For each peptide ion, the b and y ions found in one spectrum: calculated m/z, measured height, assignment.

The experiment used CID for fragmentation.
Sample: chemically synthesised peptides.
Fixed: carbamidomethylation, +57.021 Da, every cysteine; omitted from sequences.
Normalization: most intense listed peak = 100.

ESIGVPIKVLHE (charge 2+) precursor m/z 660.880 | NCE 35
285.119 : 8 [y2]
330.166 : 12 [b3]
387.187 : 50 [b4]
398.203 : 3 [y3]
412.747 : 2 [b8^2+]
418.255 : 9 [y7^2+]
467.790 : 4 [y8^2+]
486.256 : 9 [b5]
496.300 : 3 [y9^2+]
497.272 : 3 [y4]
552.842 : 6 [y10^2+]
583.309 : 1 [b6]
587.353 : 48 [b11^2+]
596.358 : 11 [y11^2+]
625.367 : 6 [y5]
696.393 : 1 [b7]
738.451 : 2 [y6]
835.504 : 100 [y7]
923.556 : 6 [b9]
934.572 : 4 [y8]
991.594 : 19 [y9]
1036.640 : 18 [b10]
1173.699 : 3 [b11]

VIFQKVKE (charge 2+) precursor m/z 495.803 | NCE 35
148.060 : 3 [y1]
213.160 : 26 [b2]
276.155 : 18 [y2]
316.192 : 4 [y5^2+]
360.228 : 3 [b3]
375.224 : 6 [y3]
389.727 : 65 [y6^2+]
422.276 : 8 [b7^2+]
446.269 : 24 [y7^2+]
488.287 : 2 [b4]
503.319 : 15 [y4]
616.382 : 5 [b5]
631.377 : 40 [y5]
715.450 : 20 [b6]
778.446 : 100 [y6]
843.545 : 7 [b7]
891.530 : 3 [y7]

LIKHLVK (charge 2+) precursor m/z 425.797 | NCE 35
147.113 : 12 [y1]
227.175 : 21 [b2]
246.181 : 9 [y2]
246.668 : 5 [b4^2+]
248.666 : 3 [y4^2+]
303.210 : 1 [b5^2+]
312.713 : 14 [y5^2+]
352.745 : 12 [b6^2+]
355.270 : 9 [b3]
359.265 : 9 [y3]
369.255 : 35 [y6^2+]
492.329 : 5 [b4]
496.324 : 41 [y4]
605.413 : 14 [b5]
624.419 : 100 [y5]
704.482 : 53 [b6]
737.503 : 20 [y6]

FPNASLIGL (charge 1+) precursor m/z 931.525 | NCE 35
359.171 : 3 [b3]
430.208 : 11 [b4]
517.241 : 8 [b5]
573.361 : 1 [y6]
630.325 : 44 [b6]
687.404 : 11 [y7]
743.409 : 100 [b7]
784.456 : 7 [y8]
800.430 : 29 [b8]

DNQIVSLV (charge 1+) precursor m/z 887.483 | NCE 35
358.136 : 5 [b3]
471.220 : 9 [b4]
530.355 : 2 [y5]
570.288 : 31 [b5]
657.320 : 14 [b6]
658.413 : 2 [y6]
770.404 : 100 [b7]
772.456 : 4 [y7]

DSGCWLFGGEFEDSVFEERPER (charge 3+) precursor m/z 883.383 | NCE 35
420.118 : 2 [b4]
557.315 : 2 [y4]
574.788 : 6 [y9^2+]
606.198 : 4 [b5]
632.302 : 2 [y10^2+]
686.358 : 2 [y5]
696.823 : 2 [y11^2+]
719.282 : 11 [b6]
770.357 : 6 [y12^2+]
815.401 : 1 [y6]
834.879 : 4 [y13^2+]
863.389 : 17 [y14^2+]
866.350 : 13 [b7]
891.900 : 39 [y15^2+]
923.372 : 3 [b8]
965.434 : 100 [y16^2+]
1021.976 : 54 [y17^2+]
1061.537 : 1 [y8]
1109.436 : 2 [b10]
1115.016 : 45 [y18^2+]
1124.468 : 1 [b19^2+]
1148.569 : 2 [y9]
1195.031 : 4 [y19^2+]
1223.542 : 5 [y20^2+]
1237.516 : 1 [b21^2+]

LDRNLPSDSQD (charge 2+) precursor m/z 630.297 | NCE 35
229.118 : 1 [b2]
262.103 : 4 [y2]
349.135 : 5 [y3]
385.219 : 2 [b3]
456.233 : 3 [b8^2+]
464.162 : 2 [y4]
499.262 : 8 [b4]
516.241 : 2 [y9^2+]
551.194 : 4 [y5]
563.778 : 37 [b10^2+]
573.755 : 2 [y10^2+]
612.346 : 100 [b5]
648.247 : 65 [y6]
709.399 : 4 [b6]
761.331 : 2 [y7]
796.431 : 6 [b7]
875.374 : 2 [y8]
911.458 : 15 [b8]
998.490 : 9 [b9]
1031.475 : 1 [y9]

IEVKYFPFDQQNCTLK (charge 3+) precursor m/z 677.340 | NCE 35
243.134 : 20 [b2]
260.197 : 6 [y2]
342.202 : 5 [b3]
361.245 : 8 [y3]
382.192 : 4 [y6^2+]
390.718 : 2 [b6^2+]
439.245 : 23 [b7^2+]
446.221 : 10 [y7^2+]
470.297 : 5 [b4]
503.735 : 28 [y8^2+]
512.779 : 14 [b8^2+]
521.275 : 18 [y4]
570.292 : 33 [b9^2+]
577.269 : 5 [y9^2+]
625.795 : 76 [y10^2+]
633.361 : 15 [b5]
634.322 : 27 [b10^2+]
635.318 : 70 [y5]
698.351 : 27 [b11^2+]
699.330 : 22 [y11^2+]
755.372 : 12 [b12^2+]
763.377 : 38 [y6]
780.429 : 54 [b6]
835.388 : 12 [b13^2+]
844.909 : 8 [y13^2+]
877.482 : 11 [b7]
885.911 : 40 [b14^2+]
891.435 : 18 [y7]
894.443 : 100 [y14^2+]
942.453 : 31 [b15^2+]
958.964 : 18 [y15^2+]
1006.462 : 20 [y8]
1024.550 : 26 [b8]
1139.577 : 15 [b9]
1153.531 : 5 [y9]
1267.636 : 3 [b10]